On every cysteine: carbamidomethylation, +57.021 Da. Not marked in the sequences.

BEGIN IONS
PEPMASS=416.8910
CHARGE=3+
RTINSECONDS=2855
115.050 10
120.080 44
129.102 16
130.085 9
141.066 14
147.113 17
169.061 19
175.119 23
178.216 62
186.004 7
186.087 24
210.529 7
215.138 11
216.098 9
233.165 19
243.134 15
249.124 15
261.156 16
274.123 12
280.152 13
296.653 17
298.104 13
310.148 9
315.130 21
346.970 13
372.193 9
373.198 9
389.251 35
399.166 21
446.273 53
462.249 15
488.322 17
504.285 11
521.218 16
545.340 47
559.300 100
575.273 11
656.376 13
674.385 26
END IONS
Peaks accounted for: 147.11 (y1+), 389.25 (y2+), 446.27 (y3+), 545.34 (y4+), 674.39 (y5+), 186.09 (b2+), 315.13 (b3+), 575.27 (b5+), 129.10 (y1-H2O+), 130.09 (y1-NH3+), 656.38 (y5-H2O+), 169.06 (b2-NH3+), 298.10 (b3-NH3+), 215.14 (int LE-CO), 243.13 (int LE), 120.08 (imm(F))
Proposed sequence: ANEFLEVGK(gg)K (near certain)
Modified residues: a diglycine remnant of ubiquitin on K9
Precursor error: +0.1 ppm
Explained intensity: 46%
Organism: Homo sapiens

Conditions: Origin (species): Homo sapiens. Conditions of this sample: strain: HEK293T; material: cells; genotype: mysterin RING finger and ATPase mutant (H4014N/K2426A/K2775A) overexpression; extract: K-ε-GG ubiquitin remnant peptide enrichment. Protein digestion was performed with trypsin. Precursors were fragmented using HCD; instrument: Orbitrap Fusion Lumos.